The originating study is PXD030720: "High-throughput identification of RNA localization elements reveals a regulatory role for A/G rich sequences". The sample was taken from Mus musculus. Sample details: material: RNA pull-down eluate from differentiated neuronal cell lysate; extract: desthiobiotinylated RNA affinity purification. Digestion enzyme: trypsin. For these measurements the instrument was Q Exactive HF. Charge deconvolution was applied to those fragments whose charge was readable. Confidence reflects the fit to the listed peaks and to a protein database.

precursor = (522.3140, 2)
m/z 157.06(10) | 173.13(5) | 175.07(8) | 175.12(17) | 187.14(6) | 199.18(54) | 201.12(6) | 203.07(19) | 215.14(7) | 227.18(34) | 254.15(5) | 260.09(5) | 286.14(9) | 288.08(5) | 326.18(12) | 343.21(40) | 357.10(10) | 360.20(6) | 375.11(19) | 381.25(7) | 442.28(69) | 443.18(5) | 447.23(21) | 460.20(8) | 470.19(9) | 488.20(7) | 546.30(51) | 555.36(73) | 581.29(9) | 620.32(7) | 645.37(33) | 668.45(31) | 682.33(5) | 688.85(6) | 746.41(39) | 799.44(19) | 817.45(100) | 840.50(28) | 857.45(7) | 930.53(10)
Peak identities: 817.45 [y8], 199.18 [a2], 546.30 [y5], 746.41 [y7], 227.18 [b2], 645.37 [y6], 447.23 [y4], 799.44 [y8-H2O], 175.12 [y1], 930.53 [y9], 381.25 [b4-H2O], 360.20 [y3], 201.12 [int(TV)], 173.13 [int(TV-CO)]
Putative IDs:
1. LLATVVSGQR	firm
Elemental formula: C45H82N14O14
Theoretical neutral mass: 1042.6135 Da
Bond coverage: 8 of 9
Observed mass: 1042.613 Da